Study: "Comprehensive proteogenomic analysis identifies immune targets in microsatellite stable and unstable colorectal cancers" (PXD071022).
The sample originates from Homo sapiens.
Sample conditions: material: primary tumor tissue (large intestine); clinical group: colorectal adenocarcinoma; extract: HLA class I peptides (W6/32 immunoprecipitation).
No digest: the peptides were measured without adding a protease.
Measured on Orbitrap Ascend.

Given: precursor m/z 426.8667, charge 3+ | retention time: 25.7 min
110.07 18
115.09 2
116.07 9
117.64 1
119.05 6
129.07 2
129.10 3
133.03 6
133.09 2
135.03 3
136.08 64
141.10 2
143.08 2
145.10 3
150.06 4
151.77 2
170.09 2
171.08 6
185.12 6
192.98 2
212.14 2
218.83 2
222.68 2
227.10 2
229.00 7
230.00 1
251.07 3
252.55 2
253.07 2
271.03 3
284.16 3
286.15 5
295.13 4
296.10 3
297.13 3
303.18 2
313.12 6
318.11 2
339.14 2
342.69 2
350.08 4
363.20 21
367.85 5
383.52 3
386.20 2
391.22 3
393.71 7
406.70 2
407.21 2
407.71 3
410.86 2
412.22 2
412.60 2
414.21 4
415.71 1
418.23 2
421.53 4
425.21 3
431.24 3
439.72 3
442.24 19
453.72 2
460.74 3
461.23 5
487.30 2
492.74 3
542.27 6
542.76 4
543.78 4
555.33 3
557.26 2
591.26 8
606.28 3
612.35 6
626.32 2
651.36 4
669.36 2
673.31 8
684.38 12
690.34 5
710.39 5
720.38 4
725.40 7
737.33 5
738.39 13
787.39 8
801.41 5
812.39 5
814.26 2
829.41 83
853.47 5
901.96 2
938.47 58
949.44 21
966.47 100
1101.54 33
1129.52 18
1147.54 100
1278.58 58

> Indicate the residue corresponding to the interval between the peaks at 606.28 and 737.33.
Gap 131.05: methionine (M), residue mass 131.04.

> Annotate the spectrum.
110.07 [imm H]; 136.08 [imm Y]; 150.06 [y1]; 286.15 [b2]; 295.13 [y4-NH3²⁺]; 313.12 [y2]; 406.70 [b6-NH3²⁺]; 414.21 [b3]; 542.27 [b4]; 606.28 [y4]; 673.31 [b5]; 737.33 [y5]; 801.41 [a6]; 812.39 [b6-NH3]; 829.41 [b6]; 938.47 [a7]; 949.44 [b7-NH3]; 966.47 [b7]; 1278.58 [precursor]

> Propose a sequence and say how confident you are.
REQQMRHYM
Estimated confidence: 99%